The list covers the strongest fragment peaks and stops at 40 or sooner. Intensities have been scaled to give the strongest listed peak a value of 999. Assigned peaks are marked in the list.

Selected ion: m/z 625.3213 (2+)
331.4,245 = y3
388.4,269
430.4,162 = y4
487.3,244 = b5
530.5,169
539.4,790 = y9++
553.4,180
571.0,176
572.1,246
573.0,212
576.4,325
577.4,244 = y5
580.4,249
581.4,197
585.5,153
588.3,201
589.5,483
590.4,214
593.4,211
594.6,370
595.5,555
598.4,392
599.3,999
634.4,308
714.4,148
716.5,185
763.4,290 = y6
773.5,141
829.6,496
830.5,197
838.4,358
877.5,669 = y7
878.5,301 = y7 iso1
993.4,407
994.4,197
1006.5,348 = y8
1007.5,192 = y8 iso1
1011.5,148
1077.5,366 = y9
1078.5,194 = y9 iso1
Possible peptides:
1. ATAENE[+57.0215]FVALK - 0.50
2. ATAENEFVALK[+57.0215] - 0.10
3. other - 0.40
Observed mass: 1248.628 Da

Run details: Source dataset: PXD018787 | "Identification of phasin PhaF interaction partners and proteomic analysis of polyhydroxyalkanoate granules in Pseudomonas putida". Sample source (organism): Pseudomonas putida KT2440. Sample conditions: strain: KT2440; material: PHA granules; medium: M63 nitrogen-limited minimal medium with 15 mM sodium octanoate; time: 24 hours; extract: sucrose gradient granule isolation. Enzymatic digestion was performed using trypsin. The instrument was LTQ Orbitrap Velos, and the fragmentation method was CID. Expect fragment mass errors of up to 0.5 m/z.